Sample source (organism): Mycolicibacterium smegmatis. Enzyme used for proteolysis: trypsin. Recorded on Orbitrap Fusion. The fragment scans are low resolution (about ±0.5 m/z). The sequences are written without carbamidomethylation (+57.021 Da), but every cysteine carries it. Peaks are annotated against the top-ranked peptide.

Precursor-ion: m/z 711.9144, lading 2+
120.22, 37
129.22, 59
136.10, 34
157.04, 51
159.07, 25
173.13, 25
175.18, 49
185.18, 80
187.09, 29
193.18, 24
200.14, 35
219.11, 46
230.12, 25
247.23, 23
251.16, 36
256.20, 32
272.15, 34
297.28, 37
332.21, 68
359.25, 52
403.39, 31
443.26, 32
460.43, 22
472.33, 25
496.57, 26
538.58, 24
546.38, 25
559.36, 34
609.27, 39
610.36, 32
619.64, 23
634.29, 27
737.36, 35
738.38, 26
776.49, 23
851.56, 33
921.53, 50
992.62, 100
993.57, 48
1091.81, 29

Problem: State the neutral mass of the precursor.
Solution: A neutral mass of 1421.814 Da follows from (m/z − 1.00728) × 2.

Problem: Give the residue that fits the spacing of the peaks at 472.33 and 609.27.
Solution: The difference is 136.94, which corresponds to histidine (H), residue mass 137.06.

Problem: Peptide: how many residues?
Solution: Number of residues: 13.

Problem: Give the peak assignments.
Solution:
y1 +R: 175.18
y2 +P: 272.15
y3 +S: 359.25
y4 +L: 472.33
y5 +H: 609.27
y6 +Q: 737.36
y8 +AL: 921.53
y9 +A: 992.62
y10 +V: 1091.81
y10^2+: 546.38
b2 +LA: 185.18
b3 +F: 332.21
a2 or y1-H2O: 157.04
F immonium: 120.22
y9 13C: 993.57

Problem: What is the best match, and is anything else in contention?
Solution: LAFVAALQHLSPR, 99%

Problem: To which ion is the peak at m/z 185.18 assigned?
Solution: For m/z 185.18, the assignment is b2: the first 2 residues (LA), charge 1+.